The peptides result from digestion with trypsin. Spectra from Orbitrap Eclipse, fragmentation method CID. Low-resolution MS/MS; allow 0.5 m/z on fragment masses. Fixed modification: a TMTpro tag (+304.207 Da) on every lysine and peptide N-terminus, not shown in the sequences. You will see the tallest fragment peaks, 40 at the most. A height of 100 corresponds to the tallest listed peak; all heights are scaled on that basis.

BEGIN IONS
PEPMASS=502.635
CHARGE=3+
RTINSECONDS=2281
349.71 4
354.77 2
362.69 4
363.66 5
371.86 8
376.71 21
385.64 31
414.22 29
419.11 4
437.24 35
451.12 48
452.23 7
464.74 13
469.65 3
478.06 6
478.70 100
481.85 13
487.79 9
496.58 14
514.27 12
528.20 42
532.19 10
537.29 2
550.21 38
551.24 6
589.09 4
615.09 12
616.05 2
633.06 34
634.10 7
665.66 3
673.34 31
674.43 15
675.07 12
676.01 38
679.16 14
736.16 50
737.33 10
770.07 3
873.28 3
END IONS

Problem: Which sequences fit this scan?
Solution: NITHGEVK (secure)

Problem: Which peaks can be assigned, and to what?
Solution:
- 376.71: b4-H2O^2+
- 385.64: b4^2+
- 414.22: b5^2+
- 419.11: b1
- 437.24: y5^2+
- 451.12: y1
- 452.23: y1 13C
- 469.65: b6-H2O^2+
- 478.70: b6^2+
- 487.79: y6^2+
- 496.58: precursor-H2O^3+
- 514.27: b2-H2O
- 528.20: b7^2+
- 532.19: b2
- 550.21: y2
- 551.24: y2 13C
- 615.09: b3-H2O
- 616.05: b3-H2O 13C
- 633.06: b3
- 634.10: b3 13C
- 679.16: y3
- 736.16: y4
- 737.33: y4 13C
- 770.07: b4
- 873.28: y5

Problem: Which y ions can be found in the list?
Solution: y1, y2, y3, y4, y5 and y6.

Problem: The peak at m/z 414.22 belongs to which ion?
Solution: Peak at m/z 414.22, assigned b5^2+: the first 5 residues (NITHG), charge 2+.